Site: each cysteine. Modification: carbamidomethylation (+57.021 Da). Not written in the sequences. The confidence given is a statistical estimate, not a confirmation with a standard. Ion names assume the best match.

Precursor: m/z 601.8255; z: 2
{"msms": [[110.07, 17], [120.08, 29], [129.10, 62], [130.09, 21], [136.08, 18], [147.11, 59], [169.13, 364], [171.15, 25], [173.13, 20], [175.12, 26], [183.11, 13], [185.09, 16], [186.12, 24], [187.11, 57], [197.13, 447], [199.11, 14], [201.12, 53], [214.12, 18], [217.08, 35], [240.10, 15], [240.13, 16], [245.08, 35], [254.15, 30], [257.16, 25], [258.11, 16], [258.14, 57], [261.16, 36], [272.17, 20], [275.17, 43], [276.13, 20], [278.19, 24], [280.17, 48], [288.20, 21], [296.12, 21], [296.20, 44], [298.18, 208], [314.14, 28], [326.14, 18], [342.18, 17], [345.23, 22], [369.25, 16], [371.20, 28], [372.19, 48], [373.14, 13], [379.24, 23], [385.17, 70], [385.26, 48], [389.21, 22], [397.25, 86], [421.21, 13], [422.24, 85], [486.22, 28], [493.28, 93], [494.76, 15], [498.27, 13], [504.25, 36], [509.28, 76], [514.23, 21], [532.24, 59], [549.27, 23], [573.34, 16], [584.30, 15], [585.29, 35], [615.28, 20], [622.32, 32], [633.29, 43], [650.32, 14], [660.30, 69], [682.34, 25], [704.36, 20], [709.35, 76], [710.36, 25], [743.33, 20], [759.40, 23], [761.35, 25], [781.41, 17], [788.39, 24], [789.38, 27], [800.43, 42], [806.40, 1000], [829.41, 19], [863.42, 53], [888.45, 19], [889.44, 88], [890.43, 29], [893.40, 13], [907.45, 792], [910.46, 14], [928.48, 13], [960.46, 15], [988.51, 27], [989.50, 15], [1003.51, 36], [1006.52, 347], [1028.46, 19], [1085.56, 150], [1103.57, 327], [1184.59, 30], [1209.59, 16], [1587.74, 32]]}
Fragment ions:
806.40,y7
907.45,y8
197.13,b2
169.13,a2
1006.52,y9
1103.57,y10
298.18,int. PVT
1085.56,y10-H2O
493.28,y4
889.44,y8-H2O
397.25,b4
422.24,y3
709.35,y6
385.17,int. PSEA
660.30,int. PSEAFQ
129.10,y1-H2O
532.24,int. PSEAF
147.11,y1
258.14,y2-NH3
201.12,int. VT
280.17,int. PVT-H2O
296.20,b3
275.17,y2
217.08,int. SE
622.32,y5
120.08,immonium F
890.43,y8-NH3
314.14,int. PSE
988.51,y9-H2O
789.38,y7-NH3
257.16,y2-H2O
788.39,y7-H2O
278.19,b3-H2O
379.24,b4-H2O
130.09,y1-NH3
296.12,int. PSE-H2O
276.13,int. FQ
173.13,int. VT-CO
781.41,b8
369.25,a4
185.09,int. PS
989.50,y9-NH3
494.76,y9-H2O^2+
199.11,int. TP
910.46,b9-H2O
183.11,int. VT-H2O
928.48,b9
Putative peptide: VPVTPSEAFQK 0.99
Calculated mass: 1201.6343 Da
Mass error: +1.8 ppm
Intensity explained: 79%
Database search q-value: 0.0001
Order taken from the database: none

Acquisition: Experimental condition: organism: Cuerna striata; material: spermatostyles (pooled from several males); extract: SDS-PAGE gel slice, in-gel tryptic digest; fraction: gel slice 3. Enzyme used for proteolysis: trypsin. For these measurements the instrument was Orbitrap Fusion Lumos.